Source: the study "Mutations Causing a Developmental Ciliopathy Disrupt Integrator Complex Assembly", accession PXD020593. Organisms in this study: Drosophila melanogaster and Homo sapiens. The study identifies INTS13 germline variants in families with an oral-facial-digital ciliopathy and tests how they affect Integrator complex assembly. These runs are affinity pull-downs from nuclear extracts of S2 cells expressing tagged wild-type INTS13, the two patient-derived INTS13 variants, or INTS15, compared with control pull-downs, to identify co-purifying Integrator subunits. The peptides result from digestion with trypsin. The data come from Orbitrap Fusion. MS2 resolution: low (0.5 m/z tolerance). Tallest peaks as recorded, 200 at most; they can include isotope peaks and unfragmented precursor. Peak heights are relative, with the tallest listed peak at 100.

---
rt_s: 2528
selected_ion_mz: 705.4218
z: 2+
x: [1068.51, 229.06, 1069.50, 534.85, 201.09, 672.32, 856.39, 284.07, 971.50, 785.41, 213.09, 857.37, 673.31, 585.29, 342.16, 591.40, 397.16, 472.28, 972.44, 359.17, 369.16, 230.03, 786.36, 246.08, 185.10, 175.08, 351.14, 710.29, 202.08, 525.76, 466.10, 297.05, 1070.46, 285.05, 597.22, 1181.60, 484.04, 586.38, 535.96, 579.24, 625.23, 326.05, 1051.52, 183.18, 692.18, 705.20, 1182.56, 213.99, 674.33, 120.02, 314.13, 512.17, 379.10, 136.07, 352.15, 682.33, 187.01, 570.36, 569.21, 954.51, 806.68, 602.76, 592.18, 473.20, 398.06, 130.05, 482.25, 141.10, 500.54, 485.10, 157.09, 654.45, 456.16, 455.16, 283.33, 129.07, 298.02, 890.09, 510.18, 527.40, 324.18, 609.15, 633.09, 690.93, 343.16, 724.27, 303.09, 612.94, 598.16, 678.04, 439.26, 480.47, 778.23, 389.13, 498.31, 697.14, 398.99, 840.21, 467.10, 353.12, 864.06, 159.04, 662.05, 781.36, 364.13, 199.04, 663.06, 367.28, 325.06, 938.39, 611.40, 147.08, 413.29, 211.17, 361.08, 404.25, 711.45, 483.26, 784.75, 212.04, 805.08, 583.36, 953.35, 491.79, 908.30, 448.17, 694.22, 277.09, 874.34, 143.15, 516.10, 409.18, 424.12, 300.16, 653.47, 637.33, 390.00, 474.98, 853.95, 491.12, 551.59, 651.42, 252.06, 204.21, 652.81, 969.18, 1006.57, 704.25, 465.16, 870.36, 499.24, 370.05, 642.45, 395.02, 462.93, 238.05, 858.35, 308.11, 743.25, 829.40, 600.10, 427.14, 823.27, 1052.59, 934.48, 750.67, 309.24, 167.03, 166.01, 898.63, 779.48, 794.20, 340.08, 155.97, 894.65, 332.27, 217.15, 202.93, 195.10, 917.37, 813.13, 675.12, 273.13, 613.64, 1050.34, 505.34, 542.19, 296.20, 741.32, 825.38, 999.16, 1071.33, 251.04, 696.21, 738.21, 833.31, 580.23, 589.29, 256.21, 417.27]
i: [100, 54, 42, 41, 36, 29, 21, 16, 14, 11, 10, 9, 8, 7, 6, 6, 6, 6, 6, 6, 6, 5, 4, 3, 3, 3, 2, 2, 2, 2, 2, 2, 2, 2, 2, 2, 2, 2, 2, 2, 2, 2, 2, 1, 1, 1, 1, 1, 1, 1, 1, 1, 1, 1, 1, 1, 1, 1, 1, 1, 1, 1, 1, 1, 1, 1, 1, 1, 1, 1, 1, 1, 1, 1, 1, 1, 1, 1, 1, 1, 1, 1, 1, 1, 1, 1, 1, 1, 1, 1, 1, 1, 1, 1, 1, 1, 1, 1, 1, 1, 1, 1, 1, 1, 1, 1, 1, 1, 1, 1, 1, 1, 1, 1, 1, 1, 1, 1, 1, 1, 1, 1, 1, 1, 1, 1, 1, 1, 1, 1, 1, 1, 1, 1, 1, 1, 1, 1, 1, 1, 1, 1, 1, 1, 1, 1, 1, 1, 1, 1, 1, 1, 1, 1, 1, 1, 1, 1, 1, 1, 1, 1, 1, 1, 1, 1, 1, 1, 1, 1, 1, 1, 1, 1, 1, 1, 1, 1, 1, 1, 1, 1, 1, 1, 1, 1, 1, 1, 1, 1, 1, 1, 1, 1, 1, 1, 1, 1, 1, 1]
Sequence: DLLPDALSLLLAR
Confidence: 99%
Elemental formula: C64H112N16O19
Matched intensity: 71%
Measured neutral mass: 1408.829 Da
Ions assigned:
- 175.08: y(1)
- 246.08: y(2)
- 359.17: y(3)
- 472.28: y(4)
- 585.29: y(5)
- 672.32: y(6)
- 785.41: y(7)
- 856.39: y(8)
- 971.50: y(9)
- 1068.51: y(10)
- 534.85: y(10)²⁺
- 591.40: y(11)²⁺
- 229.06: b(2)
- 525.76: y(10)-H2O²⁺
- 201.09: a(2)
- 710.29: a(7)
- 473.20: y(4) isotope
- 586.38: y(5) isotope
- 673.31: y(6) isotope
- 786.36: y(7) isotope
- 857.37: y(8) isotope
- 972.44: y(9) isotope
- 1069.50: y(10) isotope